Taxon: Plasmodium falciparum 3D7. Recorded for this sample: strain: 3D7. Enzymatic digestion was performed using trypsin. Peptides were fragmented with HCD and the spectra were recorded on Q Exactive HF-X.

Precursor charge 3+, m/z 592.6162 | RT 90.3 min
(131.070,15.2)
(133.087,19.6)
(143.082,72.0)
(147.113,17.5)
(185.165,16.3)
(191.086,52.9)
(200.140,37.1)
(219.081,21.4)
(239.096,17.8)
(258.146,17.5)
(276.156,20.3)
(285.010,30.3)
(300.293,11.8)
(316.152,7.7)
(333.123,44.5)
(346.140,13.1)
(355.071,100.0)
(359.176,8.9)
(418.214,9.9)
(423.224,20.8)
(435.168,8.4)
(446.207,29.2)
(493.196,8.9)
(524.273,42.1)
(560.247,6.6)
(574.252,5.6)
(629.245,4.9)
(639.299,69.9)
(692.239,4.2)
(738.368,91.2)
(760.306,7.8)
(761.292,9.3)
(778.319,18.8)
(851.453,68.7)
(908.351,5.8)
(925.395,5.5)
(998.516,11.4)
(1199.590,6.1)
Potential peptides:
- SMNIMNSFLVDTFEK | 99%
Formula: C78H122N18O25S2
Monoisotopic mass: 1774.8270 Da
Neutral mass: 1774.827 Da
Fragment matches: 147.113 (y1) | 191.086 (a2) | 219.081 (b2) | 258.146 (y2-H2O) | 276.156 (y2) | 316.152 (internal VDT) | 333.123 (b3) | 359.176 (internal MNI) | 418.214 (a4) | 423.224 (y3) | 446.207 (b4) | 493.196 (internal DTFE) | 524.273 (y4) | 639.299 (y5) | 738.368 (y6) | 760.306 (b7-H2O) | 761.292 (b7-NH3) | 778.319 (b7) | 851.453 (y7) | 925.395 (b8) | 998.516 (y8) | 1199.590 (y10)